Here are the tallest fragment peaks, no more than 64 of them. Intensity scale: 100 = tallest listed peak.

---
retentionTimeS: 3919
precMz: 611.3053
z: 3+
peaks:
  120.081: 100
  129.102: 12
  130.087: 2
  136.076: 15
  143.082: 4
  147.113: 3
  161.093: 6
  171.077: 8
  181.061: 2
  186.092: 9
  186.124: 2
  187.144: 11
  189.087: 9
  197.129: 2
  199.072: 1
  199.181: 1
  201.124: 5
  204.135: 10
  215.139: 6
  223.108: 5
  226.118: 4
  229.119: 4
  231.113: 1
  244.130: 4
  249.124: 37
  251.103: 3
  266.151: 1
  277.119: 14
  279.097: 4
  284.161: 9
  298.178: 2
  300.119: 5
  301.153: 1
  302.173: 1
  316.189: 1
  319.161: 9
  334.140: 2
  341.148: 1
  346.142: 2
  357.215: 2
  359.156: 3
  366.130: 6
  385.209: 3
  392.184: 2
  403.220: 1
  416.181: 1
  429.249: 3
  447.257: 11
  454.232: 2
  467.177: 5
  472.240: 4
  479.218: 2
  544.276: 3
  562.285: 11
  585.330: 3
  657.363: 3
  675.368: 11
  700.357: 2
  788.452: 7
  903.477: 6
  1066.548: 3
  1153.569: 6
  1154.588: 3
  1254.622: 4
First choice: FESTLTSYDILDKDGK - very high, 99%
Modifications: none | Monoisotopic mass: 1830.8887 Da | Intensity explained: 89% | Organism: Treponema denticola
Explained peaks:
- immonium F, 120.081
- y1-H2O, 129.102
- y1-NH3, 130.087
- immonium Y, 136.076
- y1, 147.113
- ST-CO internal, 161.093
- ST-H2O internal, 171.077
- y2-H2O, 186.124
- TL-CO internal, 187.144
- ST internal, 189.087
- TL-H2O internal, 197.129
- DI-CO internal, 201.124
- y2, 204.135
- TL internal, 215.139
- SY-CO internal, 223.108
- DI internal, 229.119
- DK internal, 244.130
- a2, 249.124
- SY internal, 251.103
- b2, 277.119
- YD internal, 279.097
- STL-H2O internal, 284.161
- TLT-H2O internal, 298.178
- y3-H2O, 301.153
- STL internal, 302.173
- TLT internal, 316.189
- y3, 319.161
- b3-H2O, 346.142
- LDK internal, 357.215
- DKD internal, 359.156
- SYD internal, 366.130
- YDI internal, 392.184
- STLT internal, 403.220
- DKDG internal, 416.181
- y4-H2O, 429.249
- y4, 447.257
- TSYD internal, 467.177
- LDKD internal, 472.240
- y5-H2O, 544.276
- y5, 562.285
- y6-H2O, 657.363
- y6, 675.368
- y7, 788.452
- y8, 903.477
- y9, 1066.548
- y10, 1153.569
- y11, 1254.622

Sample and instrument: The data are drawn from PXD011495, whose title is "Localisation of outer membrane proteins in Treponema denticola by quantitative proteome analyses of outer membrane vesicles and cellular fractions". Species of origin: Treponema denticola ATCC 35405. Recorded for this sample: strain: ATCC 35405. Enzymatic digestion was performed using trypsin. The fragmentation method was HCD, and the measurements were made on Q Exactive.